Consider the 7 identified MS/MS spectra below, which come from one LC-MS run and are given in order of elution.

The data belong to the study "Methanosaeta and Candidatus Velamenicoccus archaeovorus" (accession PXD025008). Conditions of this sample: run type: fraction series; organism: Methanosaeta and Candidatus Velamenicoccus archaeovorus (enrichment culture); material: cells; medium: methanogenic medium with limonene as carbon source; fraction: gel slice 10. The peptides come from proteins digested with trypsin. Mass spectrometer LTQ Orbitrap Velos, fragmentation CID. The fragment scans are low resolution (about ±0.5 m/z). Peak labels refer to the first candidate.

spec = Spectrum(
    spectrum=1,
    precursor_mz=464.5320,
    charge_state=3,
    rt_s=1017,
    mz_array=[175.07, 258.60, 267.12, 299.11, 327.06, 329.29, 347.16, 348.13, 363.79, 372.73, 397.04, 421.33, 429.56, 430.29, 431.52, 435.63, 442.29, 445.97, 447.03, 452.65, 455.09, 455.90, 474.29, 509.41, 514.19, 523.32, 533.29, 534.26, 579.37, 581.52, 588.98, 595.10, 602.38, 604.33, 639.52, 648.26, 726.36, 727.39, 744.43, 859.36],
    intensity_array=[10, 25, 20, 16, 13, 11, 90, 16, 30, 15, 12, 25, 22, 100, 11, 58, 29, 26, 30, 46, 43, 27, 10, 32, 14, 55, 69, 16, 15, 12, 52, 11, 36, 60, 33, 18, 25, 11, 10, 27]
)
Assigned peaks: 430.29 -> b8(2+), 347.16 -> y3, 533.29 -> y4, 604.33 -> y10(2+), 435.63 -> y11(3+), 523.32 -> b9(2+), 363.79 -> b7-H2O(2+), 859.36 -> b8, 421.33 -> b8-H2O(2+), 267.12 -> y4(2+), 648.26 -> y5, 299.11 -> b3, 534.26 -> y4 M+1, 372.73 -> b7(2+), 514.19 -> b9-H2O(2+) or a5, 329.29 -> b6(2+), 175.07 -> y1, 744.43 -> b7, 474.29 -> y8-H2O(2+)
Top candidate: SPNKDDSDWGDR (confidence 99%)
Modifications: none | Cleavages seen: 8 of 11 | Order not fixed by the main ion series: K4-D6, G10-D11

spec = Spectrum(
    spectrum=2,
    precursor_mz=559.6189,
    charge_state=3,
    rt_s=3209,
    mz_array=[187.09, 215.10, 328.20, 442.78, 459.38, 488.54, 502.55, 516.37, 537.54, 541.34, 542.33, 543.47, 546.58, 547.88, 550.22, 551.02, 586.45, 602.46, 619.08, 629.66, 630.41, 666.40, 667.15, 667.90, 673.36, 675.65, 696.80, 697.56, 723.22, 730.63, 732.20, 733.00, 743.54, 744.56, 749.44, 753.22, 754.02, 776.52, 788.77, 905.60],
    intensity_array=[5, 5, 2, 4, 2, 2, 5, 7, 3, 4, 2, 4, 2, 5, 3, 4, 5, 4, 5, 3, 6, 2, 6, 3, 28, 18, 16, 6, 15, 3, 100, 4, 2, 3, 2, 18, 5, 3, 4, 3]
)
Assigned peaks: 732.20 -> y11(2+), 675.65 -> y10(2+), 723.22 -> y11-H2O(2+) or y11-NH3(2+), 187.09 -> a2, 586.45 -> y4, 215.10 -> b2, 749.44 -> y5, 328.20 -> b3
Top candidate: DVLLKEETYYFEK (confidence 90%)
Modifications: none | Cleavages seen: 4 of 12 | Order not fixed by the main ion series: D1-V2, L4-T8, Y10-K13

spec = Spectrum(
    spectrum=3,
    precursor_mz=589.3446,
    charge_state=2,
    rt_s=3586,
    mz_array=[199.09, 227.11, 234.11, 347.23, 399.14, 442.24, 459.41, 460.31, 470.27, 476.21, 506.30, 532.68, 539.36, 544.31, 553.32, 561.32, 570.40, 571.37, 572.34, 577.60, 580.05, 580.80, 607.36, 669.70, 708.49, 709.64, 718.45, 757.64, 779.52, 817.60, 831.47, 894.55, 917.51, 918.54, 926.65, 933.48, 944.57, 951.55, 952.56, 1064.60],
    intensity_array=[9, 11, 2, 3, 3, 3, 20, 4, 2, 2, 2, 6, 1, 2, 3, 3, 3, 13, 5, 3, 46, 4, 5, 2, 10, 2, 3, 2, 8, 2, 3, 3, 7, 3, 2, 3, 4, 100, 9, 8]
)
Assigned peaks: 951.55 -> y9, 580.05 -> parent-H2O(2+), 571.37 -> b6, 227.11 -> b2, 708.49 -> y6, 952.56 -> y9 M+1, 199.09 -> a2, 1064.60 -> y10, 779.52 -> y7, 607.36 -> y5, 572.34 -> b6 M+1, 944.57 -> b9, 460.31 -> y4, 399.14 -> b4, 894.55 -> y8, 831.47 -> b8, 553.32 -> b6-H2O, 718.45 -> b7, 933.48 -> y9-H2O, 347.23 -> y3, 470.27 -> b5, 234.11 -> y2, 926.65 -> b9-H2O, 709.64 -> y6 M+1
Top candidate: ILGDATFLLSK (confidence 99%)
Modifications: none | Cleavages seen: 9 of 10 | Order not fixed by the main ion series: S10-K11

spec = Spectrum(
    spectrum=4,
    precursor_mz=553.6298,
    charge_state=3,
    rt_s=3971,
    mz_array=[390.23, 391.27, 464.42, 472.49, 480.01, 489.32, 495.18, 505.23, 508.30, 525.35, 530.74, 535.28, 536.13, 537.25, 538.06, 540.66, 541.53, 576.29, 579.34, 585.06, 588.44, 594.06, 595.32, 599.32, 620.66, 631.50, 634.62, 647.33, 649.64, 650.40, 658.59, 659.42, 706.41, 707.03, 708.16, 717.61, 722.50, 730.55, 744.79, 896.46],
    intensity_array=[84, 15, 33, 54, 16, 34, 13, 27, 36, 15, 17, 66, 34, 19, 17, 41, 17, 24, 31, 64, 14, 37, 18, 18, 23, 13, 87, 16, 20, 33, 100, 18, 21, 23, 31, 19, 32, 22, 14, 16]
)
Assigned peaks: 540.66 -> b11(2+), 508.30 -> y4, 650.40 -> y6, 579.34 -> y5, 505.23 -> b10(2+), 576.29 -> b12(2+), 599.32 -> b6, 595.32 -> y11(2+), 530.74 -> y10(2+), 896.46 -> b9, 744.79 -> y14(2+)
Top candidate: AVEVAESPIIAAFDAR (confidence 90%)
Modifications: none | Cleavages seen: 7 of 15 | Order not fixed by the main ion series: A1-V2, E3-A5, S7-I9, F13-R16

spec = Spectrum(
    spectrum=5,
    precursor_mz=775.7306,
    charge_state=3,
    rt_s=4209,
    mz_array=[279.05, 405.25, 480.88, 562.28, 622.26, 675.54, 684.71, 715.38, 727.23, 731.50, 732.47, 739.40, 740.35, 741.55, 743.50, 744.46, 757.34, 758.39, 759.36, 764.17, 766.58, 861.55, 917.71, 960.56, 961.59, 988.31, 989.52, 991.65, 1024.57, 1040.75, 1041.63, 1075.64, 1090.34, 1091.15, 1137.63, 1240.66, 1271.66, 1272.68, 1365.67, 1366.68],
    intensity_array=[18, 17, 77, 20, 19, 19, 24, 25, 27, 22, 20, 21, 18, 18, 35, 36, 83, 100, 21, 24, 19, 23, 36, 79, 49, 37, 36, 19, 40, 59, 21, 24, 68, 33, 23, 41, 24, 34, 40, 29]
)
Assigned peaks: 960.56 -> y9, 480.88 -> y9(2+), 1090.34 -> b20(2+), 1040.75 -> b19(2+), 961.59 -> y9 M+1, 1365.67 -> b12, 917.71 -> b17(2+), 744.46 -> b7, 1366.68 -> b12 M+1, 1075.64 -> y10, 1137.63 -> b10
Top candidate: IMSANNLTYELDPGSNIFVVK (confidence 90%)
Modifications: none | Cleavages seen: 7 of 20 | Order not fixed by the main ion series: I1-L7, T8-E10, P13-I17, F18-V19

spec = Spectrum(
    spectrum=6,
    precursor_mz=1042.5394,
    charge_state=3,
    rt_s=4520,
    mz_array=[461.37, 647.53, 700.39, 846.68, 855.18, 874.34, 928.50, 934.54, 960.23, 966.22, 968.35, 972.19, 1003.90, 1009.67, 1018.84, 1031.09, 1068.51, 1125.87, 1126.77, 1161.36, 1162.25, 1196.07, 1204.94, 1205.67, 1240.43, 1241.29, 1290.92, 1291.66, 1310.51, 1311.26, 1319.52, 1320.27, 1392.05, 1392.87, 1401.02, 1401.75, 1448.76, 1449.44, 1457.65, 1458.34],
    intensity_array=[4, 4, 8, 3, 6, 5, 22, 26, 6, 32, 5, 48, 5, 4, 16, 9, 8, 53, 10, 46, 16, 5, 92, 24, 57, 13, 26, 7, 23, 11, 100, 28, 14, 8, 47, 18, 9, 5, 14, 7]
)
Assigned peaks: 1319.52 -> y24(2+) or b13, 1204.94 -> y21(2+), 1240.43 -> y22(2+), 1125.87 -> y19(2+), 972.19 -> y26(3+), 1401.02 -> y25(2+), 1161.36 -> y20(2+), 934.54 -> y25(3+), 1290.92 -> y23(2+), 1310.51 -> y24-H2O(2+) or y24-NH3(2+), 928.50 -> y25-H2O(3+) or y25-NH3(3+), 1018.84 -> y17(2+), 1392.05 -> y25-H2O(2+) or y25-NH3(2+), 1457.65 -> y26(2+), 1068.51 -> y18(2+), 700.39 -> b7-H2O, 1291.66 -> a13, 968.35 -> y16(2+), 461.37 -> a4, 647.53 -> b6, 846.68 -> y14(2+)
Top candidate: VLLYGTASADVTQDIIDLLNNQYKQDSK (confidence 90%)
Modifications: none | Cleavages seen: 11 of 27 | Order not fixed by the main ion series: V1-L2, Y4-G5, Q13-D14, I15-K28

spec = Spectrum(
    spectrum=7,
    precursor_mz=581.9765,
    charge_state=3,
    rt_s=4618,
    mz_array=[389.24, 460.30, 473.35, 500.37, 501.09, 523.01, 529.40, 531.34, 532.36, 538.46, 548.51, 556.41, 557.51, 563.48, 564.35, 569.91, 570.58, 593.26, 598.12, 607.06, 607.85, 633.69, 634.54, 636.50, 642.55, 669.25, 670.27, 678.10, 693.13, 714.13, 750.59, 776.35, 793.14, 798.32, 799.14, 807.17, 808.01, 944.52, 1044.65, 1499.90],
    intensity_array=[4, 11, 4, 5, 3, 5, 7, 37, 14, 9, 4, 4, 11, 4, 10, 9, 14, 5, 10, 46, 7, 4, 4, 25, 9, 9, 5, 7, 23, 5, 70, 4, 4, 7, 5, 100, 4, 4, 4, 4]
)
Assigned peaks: 807.17 -> b15(2+), 750.59 -> b14(2+), 636.50 -> b12(2+), 693.13 -> b13(2+), 570.58 -> b11-H2O(2+), 669.25 -> b7, 798.32 -> b8, 670.27 -> b7 M+1, 523.01 -> b10(2+), 556.41 -> b6, 1499.90 -> b14, 1044.65 -> b10
Top candidate: DAALNAIEM[+15.9949]VNLLDII (confidence 90%)
Modifications: oxidation on M9 | Cleavages seen: 8 of 15 | Order not fixed by the main ion series: D1-A6, M9-V10, N11-L12